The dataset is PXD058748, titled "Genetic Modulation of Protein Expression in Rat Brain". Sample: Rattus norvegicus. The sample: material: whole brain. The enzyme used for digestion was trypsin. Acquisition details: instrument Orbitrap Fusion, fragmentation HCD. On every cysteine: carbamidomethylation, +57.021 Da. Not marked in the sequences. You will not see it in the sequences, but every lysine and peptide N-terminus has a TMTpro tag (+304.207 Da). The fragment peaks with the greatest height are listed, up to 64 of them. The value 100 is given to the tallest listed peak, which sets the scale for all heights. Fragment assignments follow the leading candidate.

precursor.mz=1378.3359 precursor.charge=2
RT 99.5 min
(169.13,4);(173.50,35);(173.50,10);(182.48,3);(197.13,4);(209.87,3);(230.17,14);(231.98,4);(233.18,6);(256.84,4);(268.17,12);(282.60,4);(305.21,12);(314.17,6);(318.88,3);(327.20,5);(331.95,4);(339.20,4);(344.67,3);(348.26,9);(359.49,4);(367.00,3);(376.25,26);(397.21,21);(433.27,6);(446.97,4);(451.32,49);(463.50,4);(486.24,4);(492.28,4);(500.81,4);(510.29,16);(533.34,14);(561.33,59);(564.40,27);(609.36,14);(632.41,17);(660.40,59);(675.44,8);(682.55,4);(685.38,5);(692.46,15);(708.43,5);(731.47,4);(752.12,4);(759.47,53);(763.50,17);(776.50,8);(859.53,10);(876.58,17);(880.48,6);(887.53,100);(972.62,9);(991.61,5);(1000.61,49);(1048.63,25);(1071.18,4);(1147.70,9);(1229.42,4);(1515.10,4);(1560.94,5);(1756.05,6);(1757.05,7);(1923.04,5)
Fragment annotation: internal PV-CO at 169.13, internal PV at 197.13, internal PVA at 268.17, intact tag at 305.21, internal AEI at 314.17, internal QVV at 327.20, internal QIP at 339.20, a1 at 348.26, b1 at 376.25, internal PVAE at 397.21, b2 at 433.27, y1 at 451.32, internal PVAEI at 510.29, a3 at 533.34, b3 at 561.33, y2 at 564.40, internal PVAEIV at 609.36, a4 at 632.41, b4 at 660.40, y3-NH3 at 675.44, y3 at 692.46, a5 at 731.47, b5 at 759.47, y4 at 763.50, a6 at 859.53, y5 at 876.58, b6 at 887.53, a7 at 972.62, y6 at 991.61, b7 at 1000.61, y7 at 1048.63, y8 at 1147.70, y14 at 1756.05, y14 isotope at 1757.05
Call: AGQVVQIPVAEIVVGDIAQIK
Conf.: high
Mass error: +2.5 ppm; Bonds covered: 15 of 20; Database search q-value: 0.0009; From protein: Plasma membrane calcium-transporting ATPase 2 (Atp2b2, P11506); Stretches of unproven order: P8-V13